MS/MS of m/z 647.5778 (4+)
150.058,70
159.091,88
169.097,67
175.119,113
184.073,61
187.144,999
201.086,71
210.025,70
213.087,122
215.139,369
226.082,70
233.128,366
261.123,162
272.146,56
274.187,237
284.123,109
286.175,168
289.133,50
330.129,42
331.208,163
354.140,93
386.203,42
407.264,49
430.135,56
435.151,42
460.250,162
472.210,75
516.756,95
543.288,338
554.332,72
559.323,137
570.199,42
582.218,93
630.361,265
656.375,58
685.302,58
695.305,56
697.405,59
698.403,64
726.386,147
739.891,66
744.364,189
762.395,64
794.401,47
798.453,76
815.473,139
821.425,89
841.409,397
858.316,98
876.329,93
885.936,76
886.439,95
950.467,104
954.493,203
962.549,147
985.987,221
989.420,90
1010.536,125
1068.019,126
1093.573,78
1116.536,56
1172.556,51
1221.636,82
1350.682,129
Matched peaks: 175.119 is y1+, 274.187 is y2+, 460.250 is y4+, 559.323 is y5+, 630.361 is y6+, 815.473 is y7+, 962.549 is y8+, 1093.573 is y9+, 1221.636 is y10+, 1350.682 is y11+, 739.891 is y12++, 821.425 is y13++, 885.936 is y14++, 950.467 is y15++, 985.987 is y16++, 744.364 is y18+++, 215.139 is b2+, 286.175 is b3+, 386.203 is y3-NH3+, 798.453 is y7-NH3+, 187.144 is a2+, 169.097 is AP internal, 201.086 is AE internal, 233.128 is PY-CO internal, 261.123 is PY internal, 330.129 is AEE internal, 886.439 is y14++ M+1
Call: TLAAPYAEEYKEQMFK(cam)AVGEVR (fairly high, 90%)
Chemical formula: C116H179N29O36S
Calculated mass: 2586.2788 Da
Intensity explained: 57%
Bond coverage: 18 of 21
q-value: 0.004
Measured neutral mass: 2586.282 Da
Order not shown by the fragments: T1-L2, P5-Y6, G19-E20

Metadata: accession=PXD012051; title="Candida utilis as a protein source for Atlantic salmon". The sample originates from Salmo salar. Sample conditions: material: blood plasma. Proteins were proteolysed with trypsin. Instrument used: Q Exactive.